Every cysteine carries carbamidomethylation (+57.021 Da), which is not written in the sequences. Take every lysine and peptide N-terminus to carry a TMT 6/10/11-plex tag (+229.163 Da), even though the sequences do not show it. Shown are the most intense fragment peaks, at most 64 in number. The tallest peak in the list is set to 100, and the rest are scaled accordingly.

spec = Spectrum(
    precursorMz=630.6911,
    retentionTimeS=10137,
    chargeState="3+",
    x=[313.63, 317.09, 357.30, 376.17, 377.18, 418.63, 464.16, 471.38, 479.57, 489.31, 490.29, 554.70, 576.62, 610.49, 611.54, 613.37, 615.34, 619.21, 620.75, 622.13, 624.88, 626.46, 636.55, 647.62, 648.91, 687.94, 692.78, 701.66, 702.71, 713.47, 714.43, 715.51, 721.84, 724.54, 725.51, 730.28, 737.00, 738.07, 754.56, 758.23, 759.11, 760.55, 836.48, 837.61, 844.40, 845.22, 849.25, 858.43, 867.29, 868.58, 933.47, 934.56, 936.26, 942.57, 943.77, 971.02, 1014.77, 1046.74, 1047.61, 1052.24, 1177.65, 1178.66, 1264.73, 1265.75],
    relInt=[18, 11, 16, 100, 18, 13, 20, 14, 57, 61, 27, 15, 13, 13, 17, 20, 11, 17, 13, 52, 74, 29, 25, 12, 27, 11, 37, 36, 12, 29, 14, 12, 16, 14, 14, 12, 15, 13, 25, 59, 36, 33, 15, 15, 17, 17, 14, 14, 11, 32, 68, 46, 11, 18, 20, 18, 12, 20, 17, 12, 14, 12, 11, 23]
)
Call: SFPSLGDLMSHLK
P(correct): 99%
Modified residues: only the fixed ones; Elemental formula: C80[13C]8H142N18[15N]2O23S; Calculated monoisotopic mass: 1889.0487 Da; Precursor error: +1.5 ppm; Cleavages seen: 9 of 12; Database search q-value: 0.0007; Protein: Tyrosine-protein kinase JAK1 (JAK1, P23458); Residues: 515-527; Species: Homo sapiens; Order taken from the database: P3-S4, L5-D7
Explained peaks: y1 = 376.17, p-H2O^3 = 624.88, b7 = 933.47, y2 = 489.31, b12^2 = 758.23, y6^2 = 479.57, y9^2 = 622.13, b7 M+1 = 934.56, b11^2 = 701.66, y3 = 626.46, y4 = 713.47, y2 M+1 = 490.29, b2 = 464.16, b8 = 1046.74, y1 M+1 = 377.18, y5 = 844.40, y4^2 = 357.30, b9 = 1177.65, y2-H2O = 471.38, y4 M+1 = 714.43, b9 M+1 = 1178.66, b10 = 1264.73, b1 = 317.09

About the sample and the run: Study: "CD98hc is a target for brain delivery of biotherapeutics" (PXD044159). Origin (species): Homo sapiens. The digest was prepared with trypsin. Spectra were recorded on Orbitrap Fusion using CID fragmentation. Fragment tolerance: 0.5 m/z.